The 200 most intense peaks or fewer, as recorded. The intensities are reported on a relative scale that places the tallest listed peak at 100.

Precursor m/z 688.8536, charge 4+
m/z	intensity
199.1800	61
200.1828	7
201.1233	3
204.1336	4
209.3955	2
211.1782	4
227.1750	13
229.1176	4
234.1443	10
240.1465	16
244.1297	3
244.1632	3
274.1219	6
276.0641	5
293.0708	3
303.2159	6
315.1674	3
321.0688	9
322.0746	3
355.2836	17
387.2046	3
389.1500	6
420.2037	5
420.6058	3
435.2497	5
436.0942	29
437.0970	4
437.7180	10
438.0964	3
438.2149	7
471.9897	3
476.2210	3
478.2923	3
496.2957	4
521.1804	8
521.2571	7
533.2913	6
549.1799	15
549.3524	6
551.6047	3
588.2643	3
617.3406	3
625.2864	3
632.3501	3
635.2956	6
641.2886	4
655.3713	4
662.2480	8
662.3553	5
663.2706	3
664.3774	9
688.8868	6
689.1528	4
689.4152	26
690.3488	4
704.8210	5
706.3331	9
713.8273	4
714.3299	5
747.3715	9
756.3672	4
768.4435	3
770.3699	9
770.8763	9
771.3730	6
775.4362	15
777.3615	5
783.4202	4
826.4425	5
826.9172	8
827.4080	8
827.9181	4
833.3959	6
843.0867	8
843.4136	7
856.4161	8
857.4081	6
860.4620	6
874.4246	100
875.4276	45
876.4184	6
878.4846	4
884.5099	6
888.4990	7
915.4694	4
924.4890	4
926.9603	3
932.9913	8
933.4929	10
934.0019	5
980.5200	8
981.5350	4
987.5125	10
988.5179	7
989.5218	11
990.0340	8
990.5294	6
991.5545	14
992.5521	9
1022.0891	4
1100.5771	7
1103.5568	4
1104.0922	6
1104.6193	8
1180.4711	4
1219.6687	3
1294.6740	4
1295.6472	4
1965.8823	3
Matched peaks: 234.14 y2 +SK, 420.20 y4 +GE, 521.26 y5 +T, 635.30 y6 +N, 706.33 y7 +A, 777.36 y8 +A, 874.42 y9 +P, 437.72 y9++, 987.51 y10 +I, 1100.58 y11 +L, 1294.67 y12 +H(cam), 932.99 y17++, 989.52 y18++ +L, 227.18 b2 +LI, 387.20 b3 +C(cam), 826.92 b13++, 551.60 b13+++, 856.42 y9-H2O, 857.41 y9-NH3, 924.49 y17-NH3++, 980.52 y18-H2O++, 199.18 a2, 201.12 int. DI-CO, 229.12 int. DI, 244.13 int. DK, 274.12 int. IC(cam), 276.06 int. C(cam)D, 293.07 int. C(cam)C(cam)-CO, 321.07 int. C(cam)C(cam), 389.15 int. C(cam)DI, 436.09 int. C(cam)C(cam)D, 549.18 int. IC(cam)C(cam)D, 549.35 int. KH(cam)LI, 200.18 a2 iso1, 322.07 int. C(cam)C(cam) iso1, 437.10 int. C(cam)C(cam)D iso1, 875.43 y9 iso1, 933.49 y17++ iso1, 934.00 y17++ iso2, 988.52 y10 iso1
Likeliest peptide: LIC(cam)C(cam)DILDVLDKH(cam)LIPAANTGESK
P(correct): 0.85
Alternative assignments: -
Mass error: -3.0 ppm
Intensity explained: 54%
Bonds covered: 14 of 23
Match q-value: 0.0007
From protein: 14-3-3 protein epsilon (YWHAE, P62258)
Location: 95-118
Protein's organism: Homo sapiens

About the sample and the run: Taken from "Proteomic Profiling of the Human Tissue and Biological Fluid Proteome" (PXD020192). The origin of the sample is Homo sapiens. The sample: material: medulla oblongata; clinical group: normal. The peptides result from digestion with trypsin. MS instrument: Q Exactive HF | fragmentation: HCD.